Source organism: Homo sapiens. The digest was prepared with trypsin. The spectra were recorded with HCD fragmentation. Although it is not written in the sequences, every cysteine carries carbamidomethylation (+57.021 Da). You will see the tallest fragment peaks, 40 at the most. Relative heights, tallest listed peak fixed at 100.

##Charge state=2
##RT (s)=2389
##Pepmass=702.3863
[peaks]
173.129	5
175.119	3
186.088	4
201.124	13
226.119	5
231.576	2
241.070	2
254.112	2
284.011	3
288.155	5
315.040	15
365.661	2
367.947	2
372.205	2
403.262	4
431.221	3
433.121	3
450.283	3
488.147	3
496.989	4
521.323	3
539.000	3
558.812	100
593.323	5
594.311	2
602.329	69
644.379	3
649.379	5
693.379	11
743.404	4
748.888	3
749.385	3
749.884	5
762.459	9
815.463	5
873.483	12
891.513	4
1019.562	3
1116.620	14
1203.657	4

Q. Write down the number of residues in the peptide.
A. Peptide length = 12 residues.

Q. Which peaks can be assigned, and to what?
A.
175.119 → y1 +R
450.283 → y3 +FK
521.323 → y4 +A
649.379 → y5 +Q
762.459 → y6 +L
891.513 → y7 +E
1019.562 → y8 +Q
1116.620 → y9 +P
558.812 → y9++
1203.657 → y10 +S
602.329 → y10++
201.124 → b2 +SL
288.155 → b3 +S
593.323 → y10-H2O++
173.129 → a2
693.379 → parent-H2O++
226.119 → PQ internal

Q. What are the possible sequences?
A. SLSPQELQAFKR (confidence 99%)

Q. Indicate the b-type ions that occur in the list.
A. b2 and b3.

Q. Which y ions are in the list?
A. y1, y3, y4, y5, y6, y7, y8, y9 and y10.

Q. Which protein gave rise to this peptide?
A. Interferon lambda-3 (IFNL3, Q8IZI9), residues 44 to 55 (not unique: other genes encoding it, 1).